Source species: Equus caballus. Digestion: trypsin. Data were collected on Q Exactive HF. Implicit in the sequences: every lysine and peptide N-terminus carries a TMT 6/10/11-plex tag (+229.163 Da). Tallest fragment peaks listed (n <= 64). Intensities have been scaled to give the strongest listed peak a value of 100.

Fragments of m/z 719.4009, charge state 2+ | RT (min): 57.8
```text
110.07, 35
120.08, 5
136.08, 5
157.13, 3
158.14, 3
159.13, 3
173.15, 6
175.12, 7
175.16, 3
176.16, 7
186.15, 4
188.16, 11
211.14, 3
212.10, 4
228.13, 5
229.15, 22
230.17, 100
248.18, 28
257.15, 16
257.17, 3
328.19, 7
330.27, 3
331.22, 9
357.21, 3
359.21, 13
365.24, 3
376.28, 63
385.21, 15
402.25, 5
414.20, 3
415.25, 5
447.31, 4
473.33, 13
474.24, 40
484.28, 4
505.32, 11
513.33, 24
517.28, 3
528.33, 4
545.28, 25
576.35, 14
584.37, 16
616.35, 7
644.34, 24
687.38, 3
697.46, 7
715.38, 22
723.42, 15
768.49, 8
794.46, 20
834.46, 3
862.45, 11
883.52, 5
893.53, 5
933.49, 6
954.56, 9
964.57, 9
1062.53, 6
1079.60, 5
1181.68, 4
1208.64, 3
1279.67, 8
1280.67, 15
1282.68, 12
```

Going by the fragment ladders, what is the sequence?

The precursor is at m/z 719.4009, its charge is 2+, and its neutral mass is 1436.787 Da.

The y series is read from the C-terminus and starts from water plus a proton (19.018):
y1 376.28: +357.26 = K(+229.16)
y2 505.32: +129.04 = E
y3 576.35: +71.03 = A
y4 723.42: +147.07 = F
y5 794.46: +71.04 = A
y6 893.53: +99.07 = V
y7 964.57: +71.04 = A
y8 1079.60: +115.03 = D
From the last y ion to the whole peptide (MH+): 358.19 = E with the terminal +229.16

b series read N-terminus first; origin at a proton (1.007):
b1 359.21: +358.20 = E with the terminal +229.16
b2 474.24: +115.03 = D
b3 545.28: +71.04 = A
b4 644.34: +99.06 = V
b5 715.38: +71.04 = A
b6 862.45: +147.07 = F
b7 933.49: +71.04 = A
b8 1062.53: +129.04 = E
Final b -> MH+ less water: 357.25 = K(+229.16)

For the matched peptide, EDAVAFAEK, the calculated mass is 1436.792 Da.

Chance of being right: 99%
Peak labels:
imm F	120.08
intact tag	230.17
a1	331.22
b1	359.21
y1	376.28
b2	474.24
y2	505.32
a3	517.28
b3	545.28
y3	576.35
a4	616.35
b4	644.34
b5	715.38
y4	723.42
y5	794.46
a6	834.46
b6	862.45
y6	893.53
b7	933.49
y7	964.57
b8	1062.53
y8	1079.60